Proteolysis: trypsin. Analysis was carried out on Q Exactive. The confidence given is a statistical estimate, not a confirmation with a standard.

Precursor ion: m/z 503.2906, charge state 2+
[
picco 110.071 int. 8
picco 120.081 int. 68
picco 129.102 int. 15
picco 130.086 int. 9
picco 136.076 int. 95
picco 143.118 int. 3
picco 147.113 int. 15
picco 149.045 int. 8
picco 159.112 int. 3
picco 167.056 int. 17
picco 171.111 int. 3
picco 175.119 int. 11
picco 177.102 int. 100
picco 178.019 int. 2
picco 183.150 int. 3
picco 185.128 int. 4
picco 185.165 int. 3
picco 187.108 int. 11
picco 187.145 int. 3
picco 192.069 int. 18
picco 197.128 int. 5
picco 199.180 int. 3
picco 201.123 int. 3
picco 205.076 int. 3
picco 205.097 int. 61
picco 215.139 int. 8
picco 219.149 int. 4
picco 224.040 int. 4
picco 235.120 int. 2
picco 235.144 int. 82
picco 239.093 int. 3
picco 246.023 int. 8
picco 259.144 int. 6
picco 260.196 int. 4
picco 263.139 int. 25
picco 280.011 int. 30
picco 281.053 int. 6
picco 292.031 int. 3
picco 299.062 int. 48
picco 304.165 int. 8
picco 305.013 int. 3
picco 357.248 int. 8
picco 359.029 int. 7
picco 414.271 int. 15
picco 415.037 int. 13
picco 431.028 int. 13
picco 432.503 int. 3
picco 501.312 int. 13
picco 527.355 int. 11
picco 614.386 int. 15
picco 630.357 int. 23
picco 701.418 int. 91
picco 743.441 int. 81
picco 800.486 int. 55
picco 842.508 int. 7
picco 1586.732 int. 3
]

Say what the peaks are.
  175.119 y_1 +R
  501.312 y_4 +NVL
  630.357 y_5 +E
  743.441 y_6 +I
  842.508 y_7 +V
  263.139 b_2 +YV
  235.144 a_2
  136.076 Imm-Y

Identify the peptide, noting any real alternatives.
YVIENVLR
Probability: 0.98
Other possibilities: -

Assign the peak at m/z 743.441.
What appears at m/z 743.441 is y_6, namely the last 6 residues (IENVLR), charge 1+.

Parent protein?
Transcriptional activator RocR (rocR, P38022), residues 421 to 428.